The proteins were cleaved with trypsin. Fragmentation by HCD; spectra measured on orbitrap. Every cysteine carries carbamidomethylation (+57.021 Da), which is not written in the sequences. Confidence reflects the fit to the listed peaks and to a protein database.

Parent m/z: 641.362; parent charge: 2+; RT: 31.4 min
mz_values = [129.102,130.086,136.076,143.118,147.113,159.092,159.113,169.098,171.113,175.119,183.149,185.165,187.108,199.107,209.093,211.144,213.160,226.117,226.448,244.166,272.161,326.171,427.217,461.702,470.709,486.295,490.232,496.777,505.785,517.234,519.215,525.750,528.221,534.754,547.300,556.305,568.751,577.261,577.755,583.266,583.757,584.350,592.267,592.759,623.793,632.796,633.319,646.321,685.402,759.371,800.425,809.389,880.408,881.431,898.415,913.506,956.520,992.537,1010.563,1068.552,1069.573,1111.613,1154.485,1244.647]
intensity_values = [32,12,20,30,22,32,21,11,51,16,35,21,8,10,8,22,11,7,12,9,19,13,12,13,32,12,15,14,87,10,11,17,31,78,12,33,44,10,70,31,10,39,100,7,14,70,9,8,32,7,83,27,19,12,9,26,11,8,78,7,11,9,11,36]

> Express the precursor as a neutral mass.
A neutral mass of 1280.709 Da follows from (m/z − 1.00728) × 2.

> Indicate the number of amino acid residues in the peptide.
Residues: 12.

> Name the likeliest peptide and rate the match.
AVTPIDTPLQAR (near certain, 99%)

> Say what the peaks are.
{"y(1)": 175.119, "y(5)": 584.350, "y(6)": 685.402, "y(7)": 800.425, "y(8)": 913.506, "y(9)": 1010.563, "y(9)++": 505.785, "y(10)": 1111.613, "y(10)++": 556.305, "b(2)": 171.113, "b(3)": 272.161, "y(9)-H2O++": 496.777, "y(10)-H2O++": 547.300, "a(2)": 143.118, "a(3)": 244.166, "internal PID": 326.171, "internal TPID": 427.217}

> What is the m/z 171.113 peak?
The peak at m/z 171.113 is assigned to b(2), which represents the first 2 residues (AV), charge 1+.

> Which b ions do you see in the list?
b2 and b3.

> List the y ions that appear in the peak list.
y1, y5, y6, y7, y8, y9 and y10.

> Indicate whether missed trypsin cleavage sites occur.
Zero missed sites.